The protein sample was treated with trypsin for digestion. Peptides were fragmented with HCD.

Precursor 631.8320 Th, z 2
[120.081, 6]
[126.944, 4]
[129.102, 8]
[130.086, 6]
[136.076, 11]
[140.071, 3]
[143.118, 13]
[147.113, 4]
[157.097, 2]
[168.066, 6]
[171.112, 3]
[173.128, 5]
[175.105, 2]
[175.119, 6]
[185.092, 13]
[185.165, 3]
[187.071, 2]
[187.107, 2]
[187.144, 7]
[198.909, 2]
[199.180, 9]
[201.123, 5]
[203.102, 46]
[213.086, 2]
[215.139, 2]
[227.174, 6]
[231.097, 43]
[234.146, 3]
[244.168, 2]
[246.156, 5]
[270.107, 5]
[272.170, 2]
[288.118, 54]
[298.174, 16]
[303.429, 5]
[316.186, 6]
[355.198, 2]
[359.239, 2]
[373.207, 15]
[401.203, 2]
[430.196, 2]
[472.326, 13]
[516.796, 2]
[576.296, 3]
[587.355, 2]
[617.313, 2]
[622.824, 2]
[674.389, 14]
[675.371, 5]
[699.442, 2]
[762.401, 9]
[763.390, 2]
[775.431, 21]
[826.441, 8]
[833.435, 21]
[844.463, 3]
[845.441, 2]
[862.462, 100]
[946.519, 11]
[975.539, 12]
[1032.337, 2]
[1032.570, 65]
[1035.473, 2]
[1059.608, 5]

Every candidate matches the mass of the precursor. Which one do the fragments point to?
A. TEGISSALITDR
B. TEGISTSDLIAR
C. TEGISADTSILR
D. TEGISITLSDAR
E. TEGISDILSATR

Option: B; peptide: TEGISTSDLIAR.

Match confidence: very high
Ions assigned:
y1	175.119
y2	246.156
y3	359.239
y4	472.326
y5	587.355
y6	674.389
y7	775.431
y8	862.462
y9	975.539
y10	1032.570
b2	231.097
b3	288.118
b4	401.203
y8-NH3	845.441
b2-H2O	213.086
b3-H2O	270.107
a2	203.102
a4	373.207
precursor-H2O 2+	622.824
internal GI-CO	143.118
internal GI	171.112
internal IS-CO	173.128
internal EG	187.071
internal LI-CO	199.180
internal IS	201.123
internal LI	227.174